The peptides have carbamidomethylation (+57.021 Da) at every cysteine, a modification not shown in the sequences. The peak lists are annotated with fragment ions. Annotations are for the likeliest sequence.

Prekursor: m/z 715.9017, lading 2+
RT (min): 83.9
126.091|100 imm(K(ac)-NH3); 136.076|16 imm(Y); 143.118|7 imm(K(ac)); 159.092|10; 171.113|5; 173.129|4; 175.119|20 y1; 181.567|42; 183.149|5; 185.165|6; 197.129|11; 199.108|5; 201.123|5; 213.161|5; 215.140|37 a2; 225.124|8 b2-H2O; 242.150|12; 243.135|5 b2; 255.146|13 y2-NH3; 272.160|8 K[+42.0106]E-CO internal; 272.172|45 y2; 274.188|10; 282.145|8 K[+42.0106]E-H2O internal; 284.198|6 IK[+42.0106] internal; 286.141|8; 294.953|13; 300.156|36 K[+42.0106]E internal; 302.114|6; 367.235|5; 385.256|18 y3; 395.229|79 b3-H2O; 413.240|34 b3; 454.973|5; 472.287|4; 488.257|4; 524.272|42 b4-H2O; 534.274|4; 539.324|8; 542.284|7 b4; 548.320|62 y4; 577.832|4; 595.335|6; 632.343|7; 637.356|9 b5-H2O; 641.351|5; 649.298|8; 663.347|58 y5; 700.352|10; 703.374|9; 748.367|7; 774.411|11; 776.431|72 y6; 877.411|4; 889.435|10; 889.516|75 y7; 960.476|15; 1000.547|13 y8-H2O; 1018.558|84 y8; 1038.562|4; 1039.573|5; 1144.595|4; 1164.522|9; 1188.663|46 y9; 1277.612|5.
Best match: EIK[+42.0106]ELLDYLPR - 0.99
Mods: acetylation on K3
Elemental formula: C66H107N15O20
Theoretical neutral mass: 1429.7817 Da
Intensity explained: 75%
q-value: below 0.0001
Observed mass: 1429.789 Da

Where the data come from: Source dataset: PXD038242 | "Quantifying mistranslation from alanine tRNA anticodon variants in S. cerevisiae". Organism(s): Saccharomyces cerevisiae. Sample conditions: material: cells; medium: medium lacking leucine and uracil. The proteins underwent trypsin digestion. Precursors were fragmented using HCD; instrument: Orbitrap Eclipse.